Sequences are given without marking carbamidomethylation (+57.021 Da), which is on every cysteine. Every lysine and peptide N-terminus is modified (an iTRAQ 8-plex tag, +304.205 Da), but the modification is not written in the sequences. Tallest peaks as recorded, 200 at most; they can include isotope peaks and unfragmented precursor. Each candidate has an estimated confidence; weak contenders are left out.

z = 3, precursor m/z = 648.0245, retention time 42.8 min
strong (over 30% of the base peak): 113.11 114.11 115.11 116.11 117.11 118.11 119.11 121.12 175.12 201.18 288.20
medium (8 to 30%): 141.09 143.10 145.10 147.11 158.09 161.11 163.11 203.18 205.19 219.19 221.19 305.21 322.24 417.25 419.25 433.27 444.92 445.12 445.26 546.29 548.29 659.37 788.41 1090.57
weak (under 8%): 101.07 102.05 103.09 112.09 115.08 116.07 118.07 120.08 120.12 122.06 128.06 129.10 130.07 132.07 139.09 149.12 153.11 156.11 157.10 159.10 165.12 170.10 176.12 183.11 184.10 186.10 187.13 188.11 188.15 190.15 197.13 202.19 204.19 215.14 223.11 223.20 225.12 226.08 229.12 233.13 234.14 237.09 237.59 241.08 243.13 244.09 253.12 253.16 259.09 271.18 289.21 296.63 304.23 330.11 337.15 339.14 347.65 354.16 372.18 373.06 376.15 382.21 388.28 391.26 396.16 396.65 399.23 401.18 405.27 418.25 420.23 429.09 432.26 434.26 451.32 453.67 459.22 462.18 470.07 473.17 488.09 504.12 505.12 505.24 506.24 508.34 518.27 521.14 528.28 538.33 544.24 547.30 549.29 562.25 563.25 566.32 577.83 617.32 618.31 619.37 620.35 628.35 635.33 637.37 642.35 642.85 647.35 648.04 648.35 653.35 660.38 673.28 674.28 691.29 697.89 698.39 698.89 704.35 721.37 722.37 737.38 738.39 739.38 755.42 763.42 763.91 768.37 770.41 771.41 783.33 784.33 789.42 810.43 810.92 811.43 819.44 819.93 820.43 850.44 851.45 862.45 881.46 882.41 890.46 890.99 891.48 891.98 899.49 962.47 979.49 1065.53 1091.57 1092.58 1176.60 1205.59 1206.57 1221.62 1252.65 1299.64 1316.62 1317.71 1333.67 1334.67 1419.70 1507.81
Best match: QDSSKELEELR (firm)
Elemental formula: C68[13C]14H140N22[15N]2O29
Monoisotopic mass: 1941.0628 Da
Precursor error: -5.7 ppm
Explained intensity: 58%
Bond coverage: 9 of 10
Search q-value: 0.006
Neutral mass: 1941.052 Da
Order not fixed by the main ion series: S4-K5
Assignments:
114.11: reporter ion
116.11: reporter ion
115.11: reporter ion
121.12: reporter ion
118.11: reporter ion
119.11: reporter ion
113.11: reporter ion
117.11: reporter ion
288.20: y2
175.12: y1
548.29: b2
433.27: b1
659.37: y5
417.25: y3
788.41: y6
305.21: whole tag
158.09: y1-17
546.29: y4
642.35: b6^2
271.18: y2-17
289.21: y2 13C
770.41: y6-18
101.07: imm Q
697.89: y9^2
660.38: y5 13C
102.05: imm E
789.42: y6 13C
112.09: imm R-17
635.33: b3
698.89: y9^2 13C2
549.29: b2 13C
372.18: int. ELE
704.35: b4-18
405.27: a1
698.39: y9^2 13C
120.12: reporter ion
763.42: b8^2
528.28: y4-18
577.83: b5^2
418.25: y3 13C
176.12: y1 13C
1507.81: b8-18
399.23: y3-18
771.41: y6-18 13C
617.32: b3-18
434.26: b1 13C
354.16: int. ELE-18
642.85: b6^2 13C
763.91: b8^2 13C
648.04: p^3
618.31: b3-17

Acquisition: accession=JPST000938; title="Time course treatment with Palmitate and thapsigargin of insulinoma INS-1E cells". Species sampled: Rattus rattus. Recorded for this sample: material: INS-1E insulinoma cells; strain: INS-1E. Protein cleavage by trypsin. Data were collected with HCD fragmentation on LTQ Orbitrap Velos.